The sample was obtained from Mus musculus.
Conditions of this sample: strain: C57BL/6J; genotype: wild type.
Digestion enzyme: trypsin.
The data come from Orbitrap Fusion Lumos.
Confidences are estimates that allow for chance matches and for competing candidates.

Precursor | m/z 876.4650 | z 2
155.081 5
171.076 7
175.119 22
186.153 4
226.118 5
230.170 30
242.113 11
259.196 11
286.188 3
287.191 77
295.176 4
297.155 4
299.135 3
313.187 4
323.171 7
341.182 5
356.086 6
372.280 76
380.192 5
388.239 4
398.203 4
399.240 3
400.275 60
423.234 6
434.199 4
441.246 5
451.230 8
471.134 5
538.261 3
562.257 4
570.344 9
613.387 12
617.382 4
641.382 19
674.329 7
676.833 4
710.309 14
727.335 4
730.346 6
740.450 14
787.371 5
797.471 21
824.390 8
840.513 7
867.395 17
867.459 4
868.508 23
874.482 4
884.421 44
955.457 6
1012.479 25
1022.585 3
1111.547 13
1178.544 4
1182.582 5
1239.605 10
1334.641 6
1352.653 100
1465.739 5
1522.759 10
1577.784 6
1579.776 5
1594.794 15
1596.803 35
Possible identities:
  (tmt)-GIP(ox)GAVGAPGPAGASGDR | 0.90
Modified residues: a TMT 6/10/11-plex tag on the N-terminus and oxidation on P3; Chemical formula: C71[13C]4H123N22[15N]O25; Calculated mass: 1750.9165 Da; Backbone bonds with an ion: 13 of 17; Protein match: Collagen alpha-2(I) chain (Col1a2, Q01149); Position in protein: 682-699; Taxon: Mus musculus; Residues whose order the peaks leave open: P11-A12, G13-A14, S15-D17
Fragment ions:
* 155.081 = internal PG
* 171.076 = internal P(ox)G
* 175.119 = y1
* 226.118 = internal GAP
* 230.170 = cleaved tag
* 242.113 = internal P(ox)GA
* 259.196 = a1
* 287.191 = b1
* 297.155 = internal PAGA
* 323.171 = internal APGP
* 341.182 = internal P(ox)GAV
* 372.280 = a2
* 380.192 = internal PGPAG
* 398.203 = internal P(ox)GAVG
* 400.275 = b2
* 434.199 = y4
* 451.230 = internal PGPAGA
* 562.257 = y6
* 570.344 = b4
* 613.387 = a5
* 641.382 = b5
* 676.833 = y16++
* 730.346 = y8
* 740.450 = b6
* 787.371 = y9
* 797.471 = b7
* 840.513 = a8
* 867.395 = y10-NH3
* 867.459 = precursor-H2O++
* 868.508 = b8
* 884.421 = y10
* 955.457 = y11
* 1012.479 = y12
* 1022.585 = b10
* 1111.547 = y13
* 1182.582 = y14
* 1239.605 = y15
* 1334.641 = y16-H2O
* 1352.653 = y16
* 1465.739 = y17